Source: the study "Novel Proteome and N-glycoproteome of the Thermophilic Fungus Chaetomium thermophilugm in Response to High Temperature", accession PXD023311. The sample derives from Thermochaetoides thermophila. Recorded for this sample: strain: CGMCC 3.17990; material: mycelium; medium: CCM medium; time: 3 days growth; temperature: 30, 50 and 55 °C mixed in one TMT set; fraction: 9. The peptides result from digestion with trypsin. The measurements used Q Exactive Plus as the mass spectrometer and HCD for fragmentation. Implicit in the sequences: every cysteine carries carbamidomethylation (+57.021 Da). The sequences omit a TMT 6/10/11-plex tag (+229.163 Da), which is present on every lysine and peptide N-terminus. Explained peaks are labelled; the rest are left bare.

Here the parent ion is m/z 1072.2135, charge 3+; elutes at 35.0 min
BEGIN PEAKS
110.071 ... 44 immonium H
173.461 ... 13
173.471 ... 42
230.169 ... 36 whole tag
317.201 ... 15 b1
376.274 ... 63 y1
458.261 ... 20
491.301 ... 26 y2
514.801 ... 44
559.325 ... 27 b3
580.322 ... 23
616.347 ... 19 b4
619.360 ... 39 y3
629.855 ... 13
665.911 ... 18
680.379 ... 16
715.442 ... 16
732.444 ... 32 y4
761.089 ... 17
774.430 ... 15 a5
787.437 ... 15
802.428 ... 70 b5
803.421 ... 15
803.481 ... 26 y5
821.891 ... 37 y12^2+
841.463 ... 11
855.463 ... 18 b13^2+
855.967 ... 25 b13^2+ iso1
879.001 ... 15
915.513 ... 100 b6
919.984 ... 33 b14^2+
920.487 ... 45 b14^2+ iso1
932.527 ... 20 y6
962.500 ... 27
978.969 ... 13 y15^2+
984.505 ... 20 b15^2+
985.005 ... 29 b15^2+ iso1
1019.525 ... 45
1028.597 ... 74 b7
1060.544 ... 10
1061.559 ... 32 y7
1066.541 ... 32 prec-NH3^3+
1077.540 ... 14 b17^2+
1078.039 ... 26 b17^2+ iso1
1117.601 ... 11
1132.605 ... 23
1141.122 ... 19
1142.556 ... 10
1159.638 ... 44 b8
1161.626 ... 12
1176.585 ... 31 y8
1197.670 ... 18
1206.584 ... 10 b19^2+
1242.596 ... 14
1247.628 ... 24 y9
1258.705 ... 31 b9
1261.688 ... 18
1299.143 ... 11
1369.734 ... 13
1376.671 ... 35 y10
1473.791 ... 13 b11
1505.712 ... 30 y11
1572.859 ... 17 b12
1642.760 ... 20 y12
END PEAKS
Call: SIEGWIIMVTNVHEEADEEAIQDK
ID confidence: 99%
Not ruled out: none found
Formula: C135[13C]8H226N32[15N]2O47S; Monoisotopic mass: 3213.6269 Da; Explained intensity: 70%; Protein match: Putative RNA binding protein (CTHT_0073330, G0SHT8); Location: 50-73; Organism: Chaetomium thermophilum